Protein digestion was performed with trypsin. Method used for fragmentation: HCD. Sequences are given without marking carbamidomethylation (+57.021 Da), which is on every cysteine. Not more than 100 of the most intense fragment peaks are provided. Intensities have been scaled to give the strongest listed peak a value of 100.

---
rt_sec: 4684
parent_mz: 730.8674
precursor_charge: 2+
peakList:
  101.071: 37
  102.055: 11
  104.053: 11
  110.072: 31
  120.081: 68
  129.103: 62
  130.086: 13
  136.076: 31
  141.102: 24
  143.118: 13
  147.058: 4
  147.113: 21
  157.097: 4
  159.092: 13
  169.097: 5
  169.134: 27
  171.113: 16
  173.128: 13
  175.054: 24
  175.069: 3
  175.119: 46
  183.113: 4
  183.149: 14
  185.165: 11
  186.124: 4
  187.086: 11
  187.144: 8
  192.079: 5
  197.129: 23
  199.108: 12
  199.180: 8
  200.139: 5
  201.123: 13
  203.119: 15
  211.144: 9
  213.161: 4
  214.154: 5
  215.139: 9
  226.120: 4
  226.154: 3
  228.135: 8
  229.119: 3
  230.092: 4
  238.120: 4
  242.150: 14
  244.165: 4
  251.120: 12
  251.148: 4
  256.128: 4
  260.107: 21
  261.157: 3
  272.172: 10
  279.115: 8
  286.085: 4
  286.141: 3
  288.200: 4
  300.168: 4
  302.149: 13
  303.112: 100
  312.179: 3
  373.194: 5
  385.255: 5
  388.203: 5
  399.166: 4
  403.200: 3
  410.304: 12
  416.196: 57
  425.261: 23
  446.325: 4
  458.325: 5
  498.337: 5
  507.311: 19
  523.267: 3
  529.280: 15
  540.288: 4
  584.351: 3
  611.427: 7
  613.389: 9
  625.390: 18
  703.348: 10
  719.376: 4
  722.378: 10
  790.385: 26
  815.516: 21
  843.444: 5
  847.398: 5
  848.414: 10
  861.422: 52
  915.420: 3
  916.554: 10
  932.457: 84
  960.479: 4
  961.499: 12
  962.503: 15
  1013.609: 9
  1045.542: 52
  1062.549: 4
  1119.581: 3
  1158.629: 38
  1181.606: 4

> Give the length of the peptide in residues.
Number of residues: 12.

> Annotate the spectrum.
y1 +R 175.119; y2 +H 312.179; y3 +L 425.261; y4 +D 540.288; y5 +Y 703.348; y6 +S 790.385; y7 +A 861.422; y8 +A 932.457; y9 +L 1045.542; y10 +L 1158.629; b1 +(carb)-M 175.054; b2 +Q 303.112; b3 +L 416.196; b4 +L 529.280; b2-NH3 286.085; b3-NH3 399.166; a1 147.058; a3 388.203; internal-DL-CO 201.123; internal-QL-CO 214.154; internal-DL 229.119; internal-QL 242.150; internal-LH 251.148; immonium Q 101.071; immonium M 104.053; immonium H 110.072; immonium Y 136.076

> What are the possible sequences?
(carb)-MQLLAASYDLHR - 99%

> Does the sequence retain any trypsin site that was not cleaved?
No missed sites.

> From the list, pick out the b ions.
b1, b2, b3 and b4.

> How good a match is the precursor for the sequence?
The error is -2.7 ppm, given a calculated m/z of 730.8694.